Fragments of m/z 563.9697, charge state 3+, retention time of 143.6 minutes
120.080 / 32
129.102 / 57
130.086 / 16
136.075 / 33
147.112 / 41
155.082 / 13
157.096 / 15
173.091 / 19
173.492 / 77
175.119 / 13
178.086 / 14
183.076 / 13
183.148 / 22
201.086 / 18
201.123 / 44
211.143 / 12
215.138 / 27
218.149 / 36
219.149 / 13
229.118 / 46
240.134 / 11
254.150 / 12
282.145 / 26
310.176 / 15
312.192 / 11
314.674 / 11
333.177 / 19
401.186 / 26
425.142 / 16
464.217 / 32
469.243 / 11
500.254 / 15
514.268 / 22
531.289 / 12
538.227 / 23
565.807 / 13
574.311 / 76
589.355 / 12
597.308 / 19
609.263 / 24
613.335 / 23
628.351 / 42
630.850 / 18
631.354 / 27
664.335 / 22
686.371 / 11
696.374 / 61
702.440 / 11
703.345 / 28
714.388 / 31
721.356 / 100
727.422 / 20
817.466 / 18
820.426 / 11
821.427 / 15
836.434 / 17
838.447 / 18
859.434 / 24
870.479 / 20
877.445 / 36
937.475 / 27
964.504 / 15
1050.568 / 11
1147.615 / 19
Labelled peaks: 147.112 -> y1+ | 218.149 -> y2+ | 333.177 -> y3+ | 464.217 -> y4+ | 282.145 -> y5++ | 664.335 -> y6+ | 721.356 -> y7+ | 820.426 -> y8+ | 877.445 -> y9+ | 631.354 -> y13++ | 500.254 -> b5+ | 613.335 -> b6+ | 714.388 -> b7+ | 870.479 -> b9+ | 129.102 -> y1-H2O+ | 130.086 -> y1-NH3+ | 201.123 -> y2-NH3+ | 703.345 -> y7-H2O+ | 859.434 -> y9-H2O+ | 696.374 -> b7-H2O+ | 401.186 -> PTMA internal | 514.268 -> PTMAL internal
Best hit: VPTMALTVGVGTVMDAK (secure, 99%)
Modified residues: none | Explained intensity: 45% | Source protein: Glucosamine-6-phosphate deaminase 1 (Gnpda1, O88958) | Location: 181-197 | Species: Mus musculus | Neutral mass: 1688.887 Da | Stretches of unproven order: V1-M4
Apparently also in the isolation window: EAVELPLTHFELYK, charge 3, m/z 563.64; its peaks: 201.086 -> b2+ | 310.176 -> y2+ | 836.434 -> y6+ | 937.475 -> y7+ | 1050.568 -> y8+ | 1147.615 -> y9+

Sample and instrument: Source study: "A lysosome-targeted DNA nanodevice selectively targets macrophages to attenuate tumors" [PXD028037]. Taxonomy: Mus musculus. The study asks why tumor-associated macrophages cross-present antigens poorly, linking this to hyperactive lysosomal cysteine protease activity, and tests a lysosome-targeted DNA nanodevice (E64-DNA) that inhibits these proteases in mouse tumor models. Proteomics compared whole-cell lysates of M1 and M2 bone marrow-derived macrophages and sorted M1-like and M2-like tumor-associated macrophages. The digestion used trypsin. Fragment spectra were generated by HCD and measured on Orbitrap Fusion Lumos.